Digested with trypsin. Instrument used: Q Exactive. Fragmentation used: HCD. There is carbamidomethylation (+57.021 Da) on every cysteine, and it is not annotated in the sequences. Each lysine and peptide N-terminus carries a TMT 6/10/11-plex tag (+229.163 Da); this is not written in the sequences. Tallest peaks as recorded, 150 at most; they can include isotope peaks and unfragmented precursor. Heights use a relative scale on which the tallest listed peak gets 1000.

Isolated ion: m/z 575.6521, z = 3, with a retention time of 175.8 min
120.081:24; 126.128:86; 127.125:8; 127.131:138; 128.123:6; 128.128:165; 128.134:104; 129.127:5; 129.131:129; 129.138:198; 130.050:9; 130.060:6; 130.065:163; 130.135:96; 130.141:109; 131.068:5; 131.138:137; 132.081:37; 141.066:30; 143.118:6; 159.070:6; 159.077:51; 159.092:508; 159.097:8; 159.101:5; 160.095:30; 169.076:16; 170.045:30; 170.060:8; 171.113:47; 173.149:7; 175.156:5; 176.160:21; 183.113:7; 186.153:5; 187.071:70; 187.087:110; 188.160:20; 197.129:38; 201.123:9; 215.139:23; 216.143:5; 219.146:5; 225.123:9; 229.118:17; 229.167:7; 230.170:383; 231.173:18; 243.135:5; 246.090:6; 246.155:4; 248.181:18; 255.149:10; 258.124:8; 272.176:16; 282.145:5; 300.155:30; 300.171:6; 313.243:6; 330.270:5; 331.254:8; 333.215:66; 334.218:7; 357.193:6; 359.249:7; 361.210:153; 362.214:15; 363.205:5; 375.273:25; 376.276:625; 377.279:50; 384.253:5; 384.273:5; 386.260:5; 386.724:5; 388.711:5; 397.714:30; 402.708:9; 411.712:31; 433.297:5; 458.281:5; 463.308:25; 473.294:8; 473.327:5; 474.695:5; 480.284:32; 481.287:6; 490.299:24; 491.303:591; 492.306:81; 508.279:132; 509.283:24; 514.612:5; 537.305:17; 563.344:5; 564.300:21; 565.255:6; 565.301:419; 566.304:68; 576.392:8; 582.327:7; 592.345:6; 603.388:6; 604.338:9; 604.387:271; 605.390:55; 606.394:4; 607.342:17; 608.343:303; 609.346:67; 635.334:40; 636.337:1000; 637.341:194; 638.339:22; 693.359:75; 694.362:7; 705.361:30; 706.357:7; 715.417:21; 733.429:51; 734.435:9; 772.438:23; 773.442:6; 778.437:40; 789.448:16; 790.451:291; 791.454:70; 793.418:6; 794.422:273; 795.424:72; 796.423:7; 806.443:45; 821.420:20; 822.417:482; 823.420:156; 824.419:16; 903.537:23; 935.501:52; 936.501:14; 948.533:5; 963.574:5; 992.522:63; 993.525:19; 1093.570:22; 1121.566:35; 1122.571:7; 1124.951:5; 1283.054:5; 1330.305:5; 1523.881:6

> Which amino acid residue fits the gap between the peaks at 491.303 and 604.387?
A residue mass of 113.084, that of leucine or isoleucine (L/I), matches the observed gap of 113.084.

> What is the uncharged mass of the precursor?
1723.934 Da [(m/z − 1.00728) × 3].

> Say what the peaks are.
* 376.276 = y1 +K
* 491.303 = y2 +D
* 246.155 = y2^2+
* 604.387 = y3 +L
* 733.429 = y4 +E
* 790.451 = y5 +G
* 903.537 = y6 +L
* 361.210 = b1 +M
* 508.279 = b2 +F
* 565.301 = b3 +G
* 636.337 = b4 +A
* 822.417 = b5 +W
* 935.501 = b6 +L
* 992.522 = b7 +G
* 1121.566 = b8 +E
* 359.249 = y1-NH3
* 473.294 = y2-H2O
* 715.417 = y4-H2O
* 772.438 = y5-H2O
* 386.724 = y5-H2O^2+
* 333.215 = a1
* 480.284 = a2
* 537.305 = a3
* 608.343 = a4
* 794.422 = a5
* 1093.570 = a8
* 143.118 = LG-CO internal
* 159.077 = GE-CO internal
* 171.113 = LG internal
* 187.071 = GE internal
* 201.123 = LD-CO internal
* 215.139 = EL-CO internal
* 225.123 = EL-H2O internal
* 229.118 = LD internal
* 243.135 = EL internal
* 258.124 = AW internal
* 272.176 = WL-CO internal
* 282.145 = LGE-H2O internal
* 300.155 = LGE internal
* 300.171 = WL internal
* 357.193 = WLG internal
* 120.081 = imm F
* 159.092 = imm W
* 230.170 = cleaved tag
* 126.128 = tag reporter
* 127.125 = tag reporter
* 127.131 = tag reporter
* 128.123 = tag reporter
* 128.128 = tag reporter
* 128.134 = tag reporter
* 129.127 = tag reporter
* 129.131 = tag reporter
* 129.138 = tag reporter
* 130.135 = tag reporter
* 130.141 = tag reporter
* 131.138 = tag reporter
* 160.095 = imm W isotope
* 216.143 = EL-CO internal isotope
* 231.173 = cleaved tag isotope
* 334.218 = a1 isotope
* 362.214 = b1 isotope
* 377.279 = y1 isotope
* 481.287 = a2 isotope
* 492.306 = y2 isotope
* 509.283 = b2 isotope
* 566.304 = b3 isotope
* 605.390 = y3 isotope
* 606.394 = y3 2nd isotope
* 609.346 = a4 isotope
* 637.341 = b4 isotope
* 638.339 = b4 2nd isotope
* 734.435 = y4 isotope
* 773.442 = y5-H2O isotope
* 791.454 = y5 isotope
* 795.424 = a5 isotope
* 796.423 = a5 2nd isotope
* 823.420 = b5 isotope
* 824.419 = b5 2nd isotope
* 936.501 = b6 isotope
* 993.525 = b7 isotope
* 1122.571 = b8 isotope

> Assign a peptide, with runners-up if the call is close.
MFGAWLGELDK 0.99